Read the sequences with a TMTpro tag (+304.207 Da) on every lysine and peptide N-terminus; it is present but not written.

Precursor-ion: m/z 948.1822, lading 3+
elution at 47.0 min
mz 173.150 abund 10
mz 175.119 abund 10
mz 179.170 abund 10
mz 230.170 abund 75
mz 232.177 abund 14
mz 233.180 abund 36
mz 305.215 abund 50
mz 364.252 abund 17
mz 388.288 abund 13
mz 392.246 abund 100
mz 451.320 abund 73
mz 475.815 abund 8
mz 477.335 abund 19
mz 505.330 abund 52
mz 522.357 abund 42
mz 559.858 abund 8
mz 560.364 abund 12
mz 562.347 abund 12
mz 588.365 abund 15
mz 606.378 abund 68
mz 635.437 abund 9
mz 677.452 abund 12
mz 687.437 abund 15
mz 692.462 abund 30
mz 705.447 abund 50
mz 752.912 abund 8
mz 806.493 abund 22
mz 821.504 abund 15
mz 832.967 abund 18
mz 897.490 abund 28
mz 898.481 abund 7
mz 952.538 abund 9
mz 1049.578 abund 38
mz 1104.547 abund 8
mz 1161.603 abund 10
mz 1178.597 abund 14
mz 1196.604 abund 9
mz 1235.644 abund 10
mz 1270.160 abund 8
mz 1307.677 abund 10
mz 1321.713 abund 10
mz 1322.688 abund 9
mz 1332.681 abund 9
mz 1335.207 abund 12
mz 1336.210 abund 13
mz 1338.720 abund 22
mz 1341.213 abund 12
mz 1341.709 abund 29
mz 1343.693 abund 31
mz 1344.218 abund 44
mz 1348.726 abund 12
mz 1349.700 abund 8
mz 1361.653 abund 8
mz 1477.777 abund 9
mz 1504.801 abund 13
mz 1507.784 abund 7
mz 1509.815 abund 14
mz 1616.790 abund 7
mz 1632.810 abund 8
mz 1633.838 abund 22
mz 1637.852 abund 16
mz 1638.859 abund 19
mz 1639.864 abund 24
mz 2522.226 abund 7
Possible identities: {"SITVTQDEGIRPSTTMEGLAK": 0.99}
Bond coverage: 16 of 20; Organism: Homo sapiens; Measured neutral mass: 2841.525 Da; Order not shown by the fragments: Q6-D7, P12-T15
Fragment assignments:
451.320	y(1) +K
522.357	y(2) +A
635.437	y(3) +L
692.462	y(4) +G
821.504	y(5) +E
952.538	y(6) +M
1338.720	y(10)
832.967	y(13)++ +GIR
897.490	y(14)++ +E
392.246	b(1) +S
505.330	b(2) +I
606.378	b(3) +T
705.447	b(4) +V
806.493	b(5) +T
1049.578	b(7) +QD
1235.644	b(9) +EG
1348.726	b(10) +I
752.912	b(11)++ +R
588.365	b(3)-H2O
687.437	b(4)-H2O
1161.603	b(8)-NH3
364.252	a(1)
477.335	a(2)
677.452	a(4)
305.215	whole tag

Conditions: Source organism: Homo sapiens. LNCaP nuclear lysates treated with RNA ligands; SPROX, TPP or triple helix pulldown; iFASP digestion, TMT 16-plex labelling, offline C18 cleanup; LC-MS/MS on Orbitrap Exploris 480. Protein cleavage by trypsin. Tandem mass spectra were obtained on Orbitrap Exploris 480 by means of HCD fragmentation.